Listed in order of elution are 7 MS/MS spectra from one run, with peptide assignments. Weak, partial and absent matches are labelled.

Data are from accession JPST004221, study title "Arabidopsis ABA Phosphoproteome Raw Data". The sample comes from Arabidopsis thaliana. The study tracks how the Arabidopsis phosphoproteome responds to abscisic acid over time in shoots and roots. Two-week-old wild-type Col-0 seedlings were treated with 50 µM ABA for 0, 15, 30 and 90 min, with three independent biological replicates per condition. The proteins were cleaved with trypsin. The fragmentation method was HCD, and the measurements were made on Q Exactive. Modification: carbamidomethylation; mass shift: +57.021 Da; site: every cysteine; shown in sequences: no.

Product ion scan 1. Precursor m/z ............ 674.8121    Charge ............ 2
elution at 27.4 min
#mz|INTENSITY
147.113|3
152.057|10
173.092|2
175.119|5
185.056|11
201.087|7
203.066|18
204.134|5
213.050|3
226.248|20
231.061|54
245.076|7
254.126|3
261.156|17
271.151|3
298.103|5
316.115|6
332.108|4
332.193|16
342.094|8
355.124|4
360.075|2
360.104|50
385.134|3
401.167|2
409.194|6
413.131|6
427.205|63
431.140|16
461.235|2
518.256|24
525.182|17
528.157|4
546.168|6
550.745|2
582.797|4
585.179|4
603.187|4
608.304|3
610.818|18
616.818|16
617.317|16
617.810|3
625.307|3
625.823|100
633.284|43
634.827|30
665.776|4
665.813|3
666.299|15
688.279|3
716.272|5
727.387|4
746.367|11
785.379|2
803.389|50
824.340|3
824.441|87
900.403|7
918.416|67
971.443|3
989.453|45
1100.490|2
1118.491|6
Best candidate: NRSS[+79.9663]PPPPGGFR
Match probability: 80%
Runners-up: NRS[+79.9663]SPPPPGGFR (prob. 5%)
The fragments leave the site open.
Interpreted peaks (top candidate):
m/z 175.12: y1
m/z 254.13: b2-NH3
m/z 271.15: b2
m/z 427.21: b4-H3PO4
m/z 525.18: b4
m/z 625.82: prec-H3PO4++
m/z 666.30: prec-NH3++
m/z 727.39: y7
m/z 824.44: y8

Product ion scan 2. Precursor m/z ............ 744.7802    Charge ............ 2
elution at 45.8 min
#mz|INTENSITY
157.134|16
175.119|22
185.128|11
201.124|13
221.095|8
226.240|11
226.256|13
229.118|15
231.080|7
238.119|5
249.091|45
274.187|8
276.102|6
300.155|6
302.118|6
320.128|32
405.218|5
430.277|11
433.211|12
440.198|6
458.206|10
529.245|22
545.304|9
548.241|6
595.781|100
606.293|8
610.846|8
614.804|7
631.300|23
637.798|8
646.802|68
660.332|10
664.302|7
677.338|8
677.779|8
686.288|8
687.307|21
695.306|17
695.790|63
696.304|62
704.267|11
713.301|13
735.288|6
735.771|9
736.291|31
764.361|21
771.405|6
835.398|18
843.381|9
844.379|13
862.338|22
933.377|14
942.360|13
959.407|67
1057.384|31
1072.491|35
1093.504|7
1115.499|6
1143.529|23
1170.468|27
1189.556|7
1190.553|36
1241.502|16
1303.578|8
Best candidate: MSGS[+79.9663]LASAGSVS[+79.9663]M[+15.9949]K
Match probability: 65%
Runners-up: MSGS[+79.9663]LASAGS[+79.9663]VSM[+15.9949]K (prob. 20%); another sequence or form (prob. 15%)
The fragments leave the site open.
Interpreted peaks (top candidate):
m/z 276.10: b3
m/z 458.21: b5-H3PO4
m/z 529.25: b6-H3PO4
m/z 606.29: y6-H3PO4
m/z 677.34: y7-H3PO4
m/z 687.31: b8-H3PO4
m/z 695.79: prec-H3PO4++
m/z 704.27: y6
m/z 735.77: prec-H2O++
m/z 764.36: y8-H3PO4
m/z 835.40: y9-H3PO4
m/z 862.34: y8
m/z 933.38: y9
m/z 1115.50: y11-H3PO4

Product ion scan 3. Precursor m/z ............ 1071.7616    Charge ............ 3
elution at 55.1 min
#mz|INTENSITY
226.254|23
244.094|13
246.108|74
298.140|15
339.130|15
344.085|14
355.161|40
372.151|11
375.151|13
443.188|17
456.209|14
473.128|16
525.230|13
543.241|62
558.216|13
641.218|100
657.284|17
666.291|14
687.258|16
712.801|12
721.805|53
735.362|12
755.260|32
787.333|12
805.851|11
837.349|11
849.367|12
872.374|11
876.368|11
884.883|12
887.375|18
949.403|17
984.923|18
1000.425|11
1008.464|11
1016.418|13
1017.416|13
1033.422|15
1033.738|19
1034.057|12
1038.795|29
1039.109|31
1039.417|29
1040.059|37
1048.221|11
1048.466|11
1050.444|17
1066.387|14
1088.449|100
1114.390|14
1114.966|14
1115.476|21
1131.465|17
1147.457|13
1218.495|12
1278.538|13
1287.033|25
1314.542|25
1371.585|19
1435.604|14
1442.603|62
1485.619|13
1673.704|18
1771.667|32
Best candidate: GGEQADEGKSEPEQPASAEAMETENPAEGST[+79.9663]
Match probability: 95%
Runners-up: none close
Interpreted peaks:
m/z 244.09: b3
m/z 246.11: y3-H3PO4
m/z 298.14: int(PAE)
m/z 344.09: y3
m/z 355.16: int(PEQ)
m/z 372.15: b4
m/z 375.15: y4-H3PO4
m/z 443.19: b5
m/z 456.21: int(PASAE)
m/z 473.13: y4
m/z 543.24: y6-H3PO4
m/z 558.22: b6
m/z 641.22: y6
m/z 657.28: y7-H3PO4
m/z 687.26: b7
m/z 712.80: b14-H2O++
m/z 721.81: b14++
m/z 755.26: y7
m/z 805.85: b16++
m/z 849.37: b17++
m/z 872.37: b9
m/z 876.37: b18-NH3++
m/z 884.88: b18++
m/z 887.38: y9-H3PO4
m/z 949.40: b19++
m/z 984.92: b20++
m/z 1016.42: y10-H3PO4
m/z 1017.42: y10-H3PO4 isotope
m/z 1039.11: prec-H3PO4+++
m/z 1050.44: b21++
m/z 1088.45: b11
m/z 1114.39: y10
m/z 1114.97: b22++
m/z 1115.48: b22++ isotope
m/z 1147.46: y11-H3PO4
m/z 1218.50: y12-H3PO4
m/z 1287.03: b25++
m/z 1314.54: b13
m/z 1435.60: b28++
m/z 1442.60: b14
m/z 1673.70: y17-H3PO4
m/z 1771.67: y17

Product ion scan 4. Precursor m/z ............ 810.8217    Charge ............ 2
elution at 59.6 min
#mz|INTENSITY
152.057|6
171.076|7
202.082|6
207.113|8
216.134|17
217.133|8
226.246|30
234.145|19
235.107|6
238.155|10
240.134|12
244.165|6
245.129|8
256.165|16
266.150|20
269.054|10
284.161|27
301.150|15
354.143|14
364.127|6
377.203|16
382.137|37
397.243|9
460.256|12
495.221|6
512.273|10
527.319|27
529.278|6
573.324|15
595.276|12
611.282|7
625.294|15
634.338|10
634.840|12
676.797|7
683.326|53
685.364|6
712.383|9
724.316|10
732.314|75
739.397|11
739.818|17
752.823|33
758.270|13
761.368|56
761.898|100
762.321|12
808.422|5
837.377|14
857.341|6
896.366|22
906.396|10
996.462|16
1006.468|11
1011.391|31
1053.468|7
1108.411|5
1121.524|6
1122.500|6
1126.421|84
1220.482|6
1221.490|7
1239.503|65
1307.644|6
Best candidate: S[+79.9663]TLLDDGDESMTEK
Match probability: 85%
Runners-up: ST[+79.9663]LLDDGDESMTEK (prob. 15%)
The fragments leave the site open.
Interpreted peaks (top candidate):
m/z 171.08: b2-H3PO4
m/z 269.05: b2
m/z 284.16: b3-H3PO4
m/z 354.14: a3
m/z 364.13: b3-H2O
m/z 377.20: y3
m/z 382.14: b3
m/z 397.24: b4-H3PO4
m/z 495.22: b4
m/z 512.27: b5-H3PO4
m/z 595.28: y5
m/z 676.80: y12++
m/z 724.32: y6
m/z 896.37: y8
m/z 1011.39: y9
m/z 1108.41: y10-H2O
m/z 1126.42: y10
m/z 1221.49: y11-H2O
m/z 1239.50: y11

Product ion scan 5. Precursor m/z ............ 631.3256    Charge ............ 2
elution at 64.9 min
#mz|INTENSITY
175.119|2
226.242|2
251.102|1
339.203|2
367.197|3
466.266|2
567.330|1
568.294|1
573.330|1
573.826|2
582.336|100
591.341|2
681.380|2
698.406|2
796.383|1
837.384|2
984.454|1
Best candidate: [-17.0265]-QAALVLNAS[+79.9663]RR
Match probability: 90%
Runners-up: none close
Interpreted peaks:
m/z 175.12: y1
m/z 339.20: a4
m/z 367.20: b4
m/z 466.27: b5
m/z 582.34: prec-H3PO4++
m/z 698.41: y6-H3PO4
m/z 796.38: y6

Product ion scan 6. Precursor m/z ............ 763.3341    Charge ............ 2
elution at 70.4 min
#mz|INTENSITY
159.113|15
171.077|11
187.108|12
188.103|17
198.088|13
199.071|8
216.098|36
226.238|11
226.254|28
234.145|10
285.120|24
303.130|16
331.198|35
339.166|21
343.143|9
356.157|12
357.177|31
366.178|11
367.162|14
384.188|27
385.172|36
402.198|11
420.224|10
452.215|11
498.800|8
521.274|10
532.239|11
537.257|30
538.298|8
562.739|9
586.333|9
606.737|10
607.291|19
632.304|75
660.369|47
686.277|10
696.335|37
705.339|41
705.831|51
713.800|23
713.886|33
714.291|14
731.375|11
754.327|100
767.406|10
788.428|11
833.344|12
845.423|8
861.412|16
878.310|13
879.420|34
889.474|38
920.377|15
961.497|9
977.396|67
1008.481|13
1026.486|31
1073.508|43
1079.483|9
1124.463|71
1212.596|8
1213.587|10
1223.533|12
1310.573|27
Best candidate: QSSVFGSFTSS[+79.9663]PSK
Match probability: 80%
Runners-up: QSSVFGSFTS[+79.9663]SPSK (prob. 15%); QSSVFGSFT[+79.9663]SSPSK (prob. 5%)
The fragments leave the site open.
Interpreted peaks (top candidate):
m/z 159.11: int(SV-CO)
m/z 187.11: int(SV)
m/z 188.10: a2
m/z 198.09: b2-H2O
m/z 199.07: b2-NH3
m/z 216.10: b2
m/z 234.15: y2
m/z 285.12: b3-H2O
m/z 303.13: b3
m/z 331.20: y3
m/z 384.19: b4-H2O
m/z 385.17: b4-NH3
m/z 402.20: b4
m/z 532.24: b5-NH3
m/z 562.74: y10++
m/z 686.28: y6
m/z 754.33: prec-H2O++
m/z 833.34: y7
m/z 879.42: y9-H3PO4
m/z 920.38: y8
m/z 977.40: y9
m/z 1026.49: y10-H3PO4
m/z 1124.46: y10
m/z 1212.60: y12-H3PO4
m/z 1223.53: y11
m/z 1310.57: y12

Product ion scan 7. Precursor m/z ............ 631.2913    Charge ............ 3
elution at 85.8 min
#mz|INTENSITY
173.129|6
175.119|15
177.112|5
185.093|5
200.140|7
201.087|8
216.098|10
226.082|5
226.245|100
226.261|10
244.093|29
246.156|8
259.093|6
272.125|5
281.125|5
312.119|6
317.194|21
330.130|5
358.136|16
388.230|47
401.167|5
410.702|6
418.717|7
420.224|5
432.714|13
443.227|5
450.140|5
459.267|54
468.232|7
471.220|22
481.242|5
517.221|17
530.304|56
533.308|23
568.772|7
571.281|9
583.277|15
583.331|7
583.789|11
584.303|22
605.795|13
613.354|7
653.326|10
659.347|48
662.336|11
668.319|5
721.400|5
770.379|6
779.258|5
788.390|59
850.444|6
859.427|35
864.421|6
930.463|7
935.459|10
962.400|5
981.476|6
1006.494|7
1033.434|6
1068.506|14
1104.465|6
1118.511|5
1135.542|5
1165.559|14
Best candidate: NENIIS[+79.9663]PNAAEEAAAAAR
Match probability: 99%
Runners-up: none close
Interpreted peaks:
m/z 175.12: y1
m/z 201.09: int(AE)
m/z 216.10: a2
m/z 226.08: b2-H2O
m/z 244.09: b2
m/z 246.16: y2
m/z 259.09: int(EE)
m/z 272.13: int(AAE)
m/z 312.12: int(AEE-H2O)
m/z 317.19: y3
m/z 330.13: int(AEE)
m/z 358.14: b3
m/z 388.23: y4
m/z 401.17: int(AAEE)
m/z 443.23: a4
m/z 450.14: int(S[+79.9663]PNA)
m/z 459.27: y5
m/z 471.22: b4
m/z 530.30: y6
m/z 571.28: y12++
m/z 584.30: b5
m/z 605.80: y13-H3PO4++
m/z 653.33: b6-H3PO4
m/z 659.35: y7
m/z 662.34: y14-H3PO4++
m/z 770.38: y8-H2O
m/z 788.39: y8
m/z 859.43: y9
m/z 864.42: b8-H3PO4
m/z 930.46: y10
m/z 935.46: b9-H3PO4
m/z 962.40: b8
m/z 1006.49: b10-H3PO4
m/z 1033.43: b9
m/z 1104.47: b10
m/z 1135.54: b11-H3PO4